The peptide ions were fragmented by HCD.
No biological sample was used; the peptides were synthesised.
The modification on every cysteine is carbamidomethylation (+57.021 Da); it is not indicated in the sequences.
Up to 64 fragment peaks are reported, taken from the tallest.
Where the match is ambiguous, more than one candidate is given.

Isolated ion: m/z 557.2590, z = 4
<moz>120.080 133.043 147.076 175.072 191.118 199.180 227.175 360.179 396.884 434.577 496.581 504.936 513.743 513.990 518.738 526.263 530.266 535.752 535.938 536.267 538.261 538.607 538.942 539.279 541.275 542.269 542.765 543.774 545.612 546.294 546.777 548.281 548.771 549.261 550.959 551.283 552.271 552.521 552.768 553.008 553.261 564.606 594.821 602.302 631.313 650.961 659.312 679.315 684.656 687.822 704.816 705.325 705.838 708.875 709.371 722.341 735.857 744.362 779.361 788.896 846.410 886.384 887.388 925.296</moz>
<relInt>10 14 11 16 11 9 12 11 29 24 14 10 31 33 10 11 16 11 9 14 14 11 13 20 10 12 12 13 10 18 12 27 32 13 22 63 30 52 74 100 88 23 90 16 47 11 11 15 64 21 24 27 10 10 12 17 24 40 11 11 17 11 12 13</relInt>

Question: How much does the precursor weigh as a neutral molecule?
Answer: From (m/z − 1.00728) × 4 we get 2225.007 Da.

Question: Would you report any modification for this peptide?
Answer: None to report.

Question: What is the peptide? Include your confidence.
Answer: SSCSLDCDLPQTHSLGHRR
Confidence: 99%

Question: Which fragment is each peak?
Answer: {"133.043": "Imm-C(cam)", "147.076": "a2", "175.072": "b2", "396.884": "y10+++", "434.577": "y11+++", "513.743": "y17++++", "513.990": "y17++++ isotope", "526.263": "y13+++", "546.294": "y9++", "553.008": "precursor-NH3++++", "553.261": "precursor-NH3++++ isotope", "564.606": "y14+++", "594.821": "y10++", "602.302": "y15+++", "631.313": "y16+++", "684.656": "y17+++", "708.875": "y12++", "709.371": "y12++ isotope", "788.896": "y13++", "846.410": "y14++", "925.296": "b8"}